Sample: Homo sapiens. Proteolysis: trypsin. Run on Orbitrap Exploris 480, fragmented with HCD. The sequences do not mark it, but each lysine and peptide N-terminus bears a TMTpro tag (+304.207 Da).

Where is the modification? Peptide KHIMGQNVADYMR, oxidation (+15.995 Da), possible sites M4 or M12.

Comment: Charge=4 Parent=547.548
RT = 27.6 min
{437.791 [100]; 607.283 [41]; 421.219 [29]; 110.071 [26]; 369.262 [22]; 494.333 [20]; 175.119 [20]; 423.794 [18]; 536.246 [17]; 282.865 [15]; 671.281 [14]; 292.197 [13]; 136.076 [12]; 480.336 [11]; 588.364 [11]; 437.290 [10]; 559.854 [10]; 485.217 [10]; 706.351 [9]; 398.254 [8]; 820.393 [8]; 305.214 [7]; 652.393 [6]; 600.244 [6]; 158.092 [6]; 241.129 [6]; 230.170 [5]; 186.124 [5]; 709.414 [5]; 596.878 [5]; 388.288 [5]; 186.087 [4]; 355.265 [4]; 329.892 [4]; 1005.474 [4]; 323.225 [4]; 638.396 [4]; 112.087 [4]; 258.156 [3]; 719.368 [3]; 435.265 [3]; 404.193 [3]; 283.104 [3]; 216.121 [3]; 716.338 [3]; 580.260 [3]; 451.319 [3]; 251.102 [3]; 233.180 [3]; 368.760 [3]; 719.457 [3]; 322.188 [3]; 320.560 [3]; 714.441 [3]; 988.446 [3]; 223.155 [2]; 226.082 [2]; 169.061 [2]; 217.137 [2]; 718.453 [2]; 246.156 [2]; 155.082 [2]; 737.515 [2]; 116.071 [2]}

Compatible with b4 2+ at 559.854, b5 2+ at 588.364 and y5 at 671.281: M12. Not compatible: M4. Answer: M12 (KHIMGQNVADYM(ox)R).

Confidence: 99%
What each peak is: 110.071 -> imm. H | 112.087 -> imm. R-NH3 | 136.076 -> imm. Y | 158.092 -> y1-NH3 | 175.119 -> y1 | 186.087 -> int. GQ | 258.156 -> y2-CH4SO | 292.197 -> b2 3+ | 305.214 -> intact tag | 329.892 -> b3 3+ | 369.262 -> b1 2+ | 421.219 -> y3-CH4SO | 435.265 -> b6 3+ | 437.791 -> b2 2+ | 485.217 -> y3 | 494.333 -> b3 2+ | 536.246 -> y4-CH4SO | 559.854 -> b4 2+ | 588.364 -> b5 2+ | 600.244 -> y4 | 607.283 -> y5-CH4SO | 652.393 -> b6 2+ | 671.281 -> y5 | 706.351 -> y6-CH4SO | 709.414 -> b7 2+ | 737.515 -> b1 | 820.393 -> y7-CH4SO | 1005.474 -> y9-CH4SO